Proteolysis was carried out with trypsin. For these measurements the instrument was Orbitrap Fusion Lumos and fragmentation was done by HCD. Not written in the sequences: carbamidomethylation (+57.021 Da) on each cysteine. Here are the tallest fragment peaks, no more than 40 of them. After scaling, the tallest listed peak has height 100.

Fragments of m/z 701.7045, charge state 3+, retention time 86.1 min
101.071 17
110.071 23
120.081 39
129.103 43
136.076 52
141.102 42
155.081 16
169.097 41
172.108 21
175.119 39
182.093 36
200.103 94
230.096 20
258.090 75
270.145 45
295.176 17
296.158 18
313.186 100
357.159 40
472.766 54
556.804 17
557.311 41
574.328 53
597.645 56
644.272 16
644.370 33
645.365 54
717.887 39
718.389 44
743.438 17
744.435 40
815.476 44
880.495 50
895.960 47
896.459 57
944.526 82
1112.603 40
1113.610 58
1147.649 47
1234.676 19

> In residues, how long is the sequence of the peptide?
Residue count: 19.

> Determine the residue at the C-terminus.
It is arginine (R).

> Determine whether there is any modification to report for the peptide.
Nope.

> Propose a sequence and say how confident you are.
QALPCVAESPAVHVEVLQR
Chance of being right: 0.99

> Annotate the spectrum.
- 101.071: a1
- 110.071: immonium H
- 172.108: a2
- 175.119: y1
- 182.093: b2-H2O
- 200.103: b2
- 295.176: b3-H2O
- 296.158: b3-NH3
- 313.186: b3
- 357.159: int. PCV
- 574.328: y10++
- 597.645: y16+++
- 644.272: int. PCVAES
- 644.370: y5
- 717.887: y13++
- 718.389: y13++ isotope
- 743.438: y6
- 880.495: y7
- 895.960: y16++
- 896.459: y16++ isotope
- 1147.649: y10
- 1234.676: y11